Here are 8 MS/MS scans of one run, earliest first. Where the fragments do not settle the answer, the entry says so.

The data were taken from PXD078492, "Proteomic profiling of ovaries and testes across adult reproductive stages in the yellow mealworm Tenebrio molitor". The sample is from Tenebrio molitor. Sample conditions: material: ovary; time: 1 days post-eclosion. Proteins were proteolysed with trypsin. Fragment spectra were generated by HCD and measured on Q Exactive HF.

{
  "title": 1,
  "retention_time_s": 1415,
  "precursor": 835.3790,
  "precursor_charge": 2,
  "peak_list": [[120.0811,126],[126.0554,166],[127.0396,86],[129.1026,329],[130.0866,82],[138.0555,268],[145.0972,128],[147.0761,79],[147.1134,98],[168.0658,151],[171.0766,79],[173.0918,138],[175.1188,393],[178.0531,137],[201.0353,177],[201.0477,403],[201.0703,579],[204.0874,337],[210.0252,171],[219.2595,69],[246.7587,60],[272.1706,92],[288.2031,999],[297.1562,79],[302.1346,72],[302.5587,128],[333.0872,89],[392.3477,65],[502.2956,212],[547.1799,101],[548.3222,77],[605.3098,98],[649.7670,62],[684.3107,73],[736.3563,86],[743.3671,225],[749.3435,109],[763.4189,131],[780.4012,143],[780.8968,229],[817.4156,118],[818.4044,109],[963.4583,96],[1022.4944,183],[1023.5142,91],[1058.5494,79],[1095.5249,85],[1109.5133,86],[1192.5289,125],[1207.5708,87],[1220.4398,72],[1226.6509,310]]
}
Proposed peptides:
  TAEC(+57.02)NAC(+57.02)VNTC(+57.02)LKK as its M+1 isotope 0.90
Formula: C65H113N21O24S3
Taxon: Tenebrio molitor
Labelled peaks: y(1)-H2O 129.1026, y(1)-NH3 130.0866, a(2) 145.0972, y(1) 147.1134, b(2) 173.0918, b(3) 302.1346, y(4) 548.3222, y(11)^2 684.3107, y(6) 763.4189, y(8) 1022.4944, y(10) 1207.5708

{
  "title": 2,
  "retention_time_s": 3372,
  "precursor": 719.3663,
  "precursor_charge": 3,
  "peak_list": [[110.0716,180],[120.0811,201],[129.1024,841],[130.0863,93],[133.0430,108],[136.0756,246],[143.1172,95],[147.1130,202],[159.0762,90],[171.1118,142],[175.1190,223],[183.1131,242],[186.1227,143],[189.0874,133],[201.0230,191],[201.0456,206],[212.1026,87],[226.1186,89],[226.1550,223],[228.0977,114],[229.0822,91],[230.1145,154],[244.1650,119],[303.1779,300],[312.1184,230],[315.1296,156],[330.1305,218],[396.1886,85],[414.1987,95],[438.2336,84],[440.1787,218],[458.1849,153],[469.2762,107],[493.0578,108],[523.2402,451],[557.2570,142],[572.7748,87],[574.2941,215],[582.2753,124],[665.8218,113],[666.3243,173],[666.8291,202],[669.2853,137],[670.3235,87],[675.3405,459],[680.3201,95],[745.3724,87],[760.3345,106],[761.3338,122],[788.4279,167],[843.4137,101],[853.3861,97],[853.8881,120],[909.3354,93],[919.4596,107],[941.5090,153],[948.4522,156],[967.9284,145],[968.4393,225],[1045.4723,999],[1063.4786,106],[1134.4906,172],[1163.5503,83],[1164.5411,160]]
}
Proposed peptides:
  GKPKEPGPSITDC(+57.02)ITGVDQR as its M+1 isotope 0.90
Formula: C90H151N27O32S
Taxon: Tenebrio molitor
Labelled peaks: imm. C(cam) 133.0430, y(1) 175.1190, b(2) 186.1227, y(2) 303.1779, y(9)-H2O^2 523.2402, y(5) 574.2941, y(6) 675.3405, y(7) 788.4279, y(8) 948.4522, y(9)-H2O 1045.4723, y(9) 1063.4786, y(10) 1164.5411

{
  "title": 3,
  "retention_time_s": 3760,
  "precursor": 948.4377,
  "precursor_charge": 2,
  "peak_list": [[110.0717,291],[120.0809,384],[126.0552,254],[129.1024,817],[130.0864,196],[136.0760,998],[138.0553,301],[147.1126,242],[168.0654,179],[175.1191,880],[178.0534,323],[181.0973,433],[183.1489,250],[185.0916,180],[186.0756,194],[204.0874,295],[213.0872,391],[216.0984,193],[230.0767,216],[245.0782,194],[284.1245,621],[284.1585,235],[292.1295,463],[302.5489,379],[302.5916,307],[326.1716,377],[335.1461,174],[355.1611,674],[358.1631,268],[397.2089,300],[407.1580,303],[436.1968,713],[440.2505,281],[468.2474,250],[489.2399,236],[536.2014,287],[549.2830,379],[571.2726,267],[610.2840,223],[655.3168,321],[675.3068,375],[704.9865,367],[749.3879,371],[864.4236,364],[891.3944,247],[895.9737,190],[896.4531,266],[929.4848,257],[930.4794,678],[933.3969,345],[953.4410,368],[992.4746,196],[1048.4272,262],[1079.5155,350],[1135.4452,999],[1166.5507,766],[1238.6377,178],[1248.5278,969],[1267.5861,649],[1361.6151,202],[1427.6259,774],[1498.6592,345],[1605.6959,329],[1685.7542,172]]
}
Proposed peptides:
  LPDAAC(+57.02)TSSQDTVITC(+57.02)R as its M+1 isotope 0.99
Formula: C75H127N23O30S2
Taxon: Tenebrio molitor
Labelled peaks: y(1) 175.1191, a(2) 183.1489, internal PDA 284.1245, b(3) 326.1716, y(2) 335.1461, internal PDAA 355.1611, b(4) 397.2089, y(3) 436.1968, a(5) 440.2505, b(5) 468.2474, y(4) 549.2830, y(6) 749.3879, y(7) 864.4236, y(16)^2 891.3944, y(8) 992.4746, y(9) 1079.5155, y(10) 1166.5507, y(11) 1267.5861, y(12) 1427.6259, y(13) 1498.6592

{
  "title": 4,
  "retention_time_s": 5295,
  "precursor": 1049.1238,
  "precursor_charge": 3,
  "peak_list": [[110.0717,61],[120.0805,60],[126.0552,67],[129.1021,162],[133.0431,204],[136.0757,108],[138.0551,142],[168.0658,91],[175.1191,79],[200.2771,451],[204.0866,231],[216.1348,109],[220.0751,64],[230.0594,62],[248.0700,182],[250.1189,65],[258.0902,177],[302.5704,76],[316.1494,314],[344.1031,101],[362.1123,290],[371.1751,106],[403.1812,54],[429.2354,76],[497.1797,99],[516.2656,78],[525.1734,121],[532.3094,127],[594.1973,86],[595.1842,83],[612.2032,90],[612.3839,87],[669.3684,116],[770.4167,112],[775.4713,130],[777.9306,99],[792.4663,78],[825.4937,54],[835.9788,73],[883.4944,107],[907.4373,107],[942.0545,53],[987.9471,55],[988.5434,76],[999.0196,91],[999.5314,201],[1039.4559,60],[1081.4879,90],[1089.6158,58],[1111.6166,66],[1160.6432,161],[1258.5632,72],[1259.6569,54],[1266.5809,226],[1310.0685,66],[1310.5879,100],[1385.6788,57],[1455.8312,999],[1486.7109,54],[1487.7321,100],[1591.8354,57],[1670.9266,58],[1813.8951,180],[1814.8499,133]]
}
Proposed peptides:
  C(+57.02)SNYSPC(+57.02)ISTC(+57.02)PTETC(+57.02)DNLLTHGQLSK as its M+2 isotope 0.90
Formula: C127H203N37O48S4
Taxon: Tenebrio molitor
Labelled peaks: imm. H 110.0717, y(1)-H2O 129.1021, a(1) 133.0431, imm. Y 136.0757, y(2)-H2O 216.1348, a(2) 220.0751, b(2)-H2O 230.0594, b(2) 248.0700, b(3)-H2O 344.1031, b(3) 362.1123, internal PC(+57.02)I 371.1751, a(4) 497.1797, b(4) 525.1734, y(5) 532.3094, b(5)-H2O 594.1973, b(5)-NH3 595.1842, b(5) 612.2032, y(6) 669.3684, y(7) 770.4167, y(8) 883.4944, y(16)^2 907.4373, y(19)^2 1081.4879, y(22)^2 1266.5809, y(12) 1385.6788, y(13) 1486.7109, y(16) 1813.8951

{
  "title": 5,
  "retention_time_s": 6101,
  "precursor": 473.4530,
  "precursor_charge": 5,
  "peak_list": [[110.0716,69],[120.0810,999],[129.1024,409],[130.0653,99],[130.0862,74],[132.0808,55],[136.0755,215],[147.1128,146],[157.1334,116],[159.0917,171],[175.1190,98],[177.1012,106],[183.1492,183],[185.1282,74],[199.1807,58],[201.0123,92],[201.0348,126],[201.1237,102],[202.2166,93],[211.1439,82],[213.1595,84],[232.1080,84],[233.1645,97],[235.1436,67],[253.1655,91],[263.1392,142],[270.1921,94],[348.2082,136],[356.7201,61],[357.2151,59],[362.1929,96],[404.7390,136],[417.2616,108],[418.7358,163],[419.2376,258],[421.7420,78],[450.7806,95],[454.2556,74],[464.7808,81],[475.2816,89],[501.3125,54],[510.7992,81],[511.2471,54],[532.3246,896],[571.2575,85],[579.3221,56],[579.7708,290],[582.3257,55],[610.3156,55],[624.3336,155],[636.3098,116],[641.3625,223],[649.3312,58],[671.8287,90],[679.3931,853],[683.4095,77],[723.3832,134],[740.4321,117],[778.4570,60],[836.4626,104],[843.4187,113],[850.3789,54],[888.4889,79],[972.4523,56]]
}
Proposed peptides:
  DKHGITAILAAIWEGHKDC(+57.02)VK as its M+1 isotope 0.99
Formula: C105H168N30O30S
Taxon: Tenebrio molitor
Labelled peaks: imm. H 110.0716, y(1)-H2O 129.1024, y(1)-NH3 130.0862, y(1) 147.1128, imm. W 159.0917, b(7)^2 362.1929, b(8)^2 418.7358, b(8)^2+i 419.2376, b(9)^2 475.2816, b(10)^2 510.7992, y(9)-NH3^2 571.2575, y(9)^2 579.7708, y(10)^2 636.3098, y(5) 649.3312, y(11)^2 671.8287, b(7) 723.3832, b(8) 836.4626, y(7) 843.4187, y(8) 972.4523

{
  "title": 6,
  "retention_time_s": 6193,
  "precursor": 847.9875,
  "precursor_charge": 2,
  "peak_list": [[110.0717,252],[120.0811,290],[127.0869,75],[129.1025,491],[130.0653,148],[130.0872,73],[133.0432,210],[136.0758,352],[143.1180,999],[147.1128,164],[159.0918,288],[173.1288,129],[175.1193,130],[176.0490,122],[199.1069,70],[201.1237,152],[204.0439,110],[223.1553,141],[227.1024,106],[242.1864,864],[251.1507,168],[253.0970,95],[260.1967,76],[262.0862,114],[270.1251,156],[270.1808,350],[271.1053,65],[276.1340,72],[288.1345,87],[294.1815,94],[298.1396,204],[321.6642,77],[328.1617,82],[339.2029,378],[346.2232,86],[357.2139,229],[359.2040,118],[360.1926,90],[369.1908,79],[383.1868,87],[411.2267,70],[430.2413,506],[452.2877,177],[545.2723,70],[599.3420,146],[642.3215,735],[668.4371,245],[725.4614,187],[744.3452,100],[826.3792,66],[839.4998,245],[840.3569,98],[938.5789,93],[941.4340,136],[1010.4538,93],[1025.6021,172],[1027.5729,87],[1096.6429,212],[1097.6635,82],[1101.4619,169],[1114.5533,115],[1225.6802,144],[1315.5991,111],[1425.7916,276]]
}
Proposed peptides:
  (+57.02)-IVSLEASVNGPPTLLK 0.70
  something else 0.30
Labelled peaks: y(1)-H2O 129.1025, y(1)-NH3 130.0872, a(1) 143.1180, y(1) 147.1128, internal SL-CO 173.1288, internal PT 199.1069, internal SL 201.1237, a(2) 242.1864, y(2) 260.1967, b(2) 270.1808, b(3)-H2O 339.2029, b(3) 357.2139, b(4)-H2O 452.2877, b(5) 599.3420, y(6) 668.4371, y(7) 725.4614, y(8) 839.4998, y(9) 938.5789, y(10) 1025.6021, y(11) 1096.6429, y(12) 1225.6802, y(14) 1425.7916

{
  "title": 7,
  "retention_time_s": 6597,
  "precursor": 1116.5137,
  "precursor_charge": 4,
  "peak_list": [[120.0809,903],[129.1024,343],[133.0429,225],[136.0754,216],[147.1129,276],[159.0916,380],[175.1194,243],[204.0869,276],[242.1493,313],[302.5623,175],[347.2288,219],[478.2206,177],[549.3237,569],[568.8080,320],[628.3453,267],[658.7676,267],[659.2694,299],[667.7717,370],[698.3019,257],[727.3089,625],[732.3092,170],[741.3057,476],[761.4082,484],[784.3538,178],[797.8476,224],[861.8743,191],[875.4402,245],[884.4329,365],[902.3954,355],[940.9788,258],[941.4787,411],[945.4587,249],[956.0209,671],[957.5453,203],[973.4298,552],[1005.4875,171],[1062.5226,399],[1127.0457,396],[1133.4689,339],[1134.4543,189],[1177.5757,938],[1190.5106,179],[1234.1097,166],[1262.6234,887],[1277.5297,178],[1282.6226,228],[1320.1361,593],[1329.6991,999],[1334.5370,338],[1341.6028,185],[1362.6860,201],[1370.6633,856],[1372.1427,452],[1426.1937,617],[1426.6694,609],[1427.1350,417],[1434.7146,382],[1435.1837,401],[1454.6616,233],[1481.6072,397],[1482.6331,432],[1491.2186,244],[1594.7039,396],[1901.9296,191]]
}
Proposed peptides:
  WGPHGYGFAC(+57.02)GSGFLQTDGLTENEISQNRPFYNPDTTSIK as its M+1 isotope 0.65
  WGPHGYGFAC(+57.02)GSGFLQ(+0.98)TDGLTENEISQNRPFYNPDTTSIK 0.35
Taxon: Tenebrio molitor
Labelled peaks (top candidate): imm. F 120.0809, y(1)-H2O 129.1024, imm. C(cam) 133.0429, imm. Y 136.0754, y(1) 147.1129, imm. W 159.0916, internal LQ 242.1493, y(3) 347.2288, b(4) 478.2206, y(5) 549.3237, b(13)-H2O^2 658.7676, b(13)-H2O^2+i 659.2694, b(13)^2 667.7717, b(6) 698.3019, b(14)-H2O^2 732.3092, b(14)^2 741.3057, y(7) 761.4082, b(15)^2 797.8476, b(16)^2 861.8743, y(8) 875.4402, y(15)^2 884.4329, b(8) 902.3954, y(16)^2 940.9788, y(16)^2+i 941.4787, b(9) 973.4298, y(17)^2 1005.4875, y(18)^2 1062.5226, y(19)^2 1127.0457, b(10) 1133.4689, y(20)^2 1177.5757, y(21)^2 1234.1097, y(22)^2 1262.6234, b(12) 1277.5297, y(11) 1282.6226, y(23)^2 1320.1361, b(13) 1334.5370, y(24)^2 1370.6633, y(25)-NH3^2 1426.1937, b(14) 1481.6072, y(26)^2 1491.2186, b(15) 1594.7039

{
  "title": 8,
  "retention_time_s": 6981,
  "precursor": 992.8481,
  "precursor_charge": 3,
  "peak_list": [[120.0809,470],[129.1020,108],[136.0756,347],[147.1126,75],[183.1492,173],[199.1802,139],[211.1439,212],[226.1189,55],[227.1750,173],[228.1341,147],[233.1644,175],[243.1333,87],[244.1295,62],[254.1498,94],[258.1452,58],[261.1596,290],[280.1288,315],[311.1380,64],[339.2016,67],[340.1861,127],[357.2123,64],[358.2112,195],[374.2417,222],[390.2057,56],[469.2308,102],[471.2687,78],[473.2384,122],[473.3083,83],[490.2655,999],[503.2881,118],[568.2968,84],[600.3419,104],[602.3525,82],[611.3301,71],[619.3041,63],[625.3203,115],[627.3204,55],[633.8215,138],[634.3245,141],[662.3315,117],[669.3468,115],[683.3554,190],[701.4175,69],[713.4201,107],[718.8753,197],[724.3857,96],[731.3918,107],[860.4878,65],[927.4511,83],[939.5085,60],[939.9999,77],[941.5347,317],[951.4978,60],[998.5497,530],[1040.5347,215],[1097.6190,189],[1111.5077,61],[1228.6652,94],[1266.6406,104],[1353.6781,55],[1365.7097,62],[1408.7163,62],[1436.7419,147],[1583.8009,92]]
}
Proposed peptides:
  ILVGEYDHLPEVAFYMVGPIEEVVQK as its M+2 isotope 0.99
Formula: C139H212N30O40S
Taxon: Tenebrio molitor
Labelled peaks: imm. F 120.0809, y(1)-H2O 129.1020, imm. Y 136.0756, y(1) 147.1126, internal LP-CO 183.1492, a(2) 199.1802, internal LP 211.1439, b(2) 227.1750, internal VQ 228.1341, internal IE 243.1333, internal VGP 254.1498, y(2)-NH3 258.1452, internal FY 311.1380, internal LPE 340.1861, y(3)-NH3 357.2123, y(3) 374.2417, internal PIEE 469.2308, y(8)^2 471.2687, y(4) 473.3083, internal PIEEV 568.2968, y(5) 602.3525, b(11)^2 633.8215, b(11)^2+i 634.3245, b(12)^2 683.3554, b(13)^2 718.8753, y(6) 731.3918, b(8) 927.4511, y(8) 941.5347, y(9) 998.5497, b(9) 1040.5347, y(10) 1097.6190, y(11) 1228.6652, b(11) 1266.6406, b(12) 1365.7097, b(13) 1436.7419, b(14) 1583.8009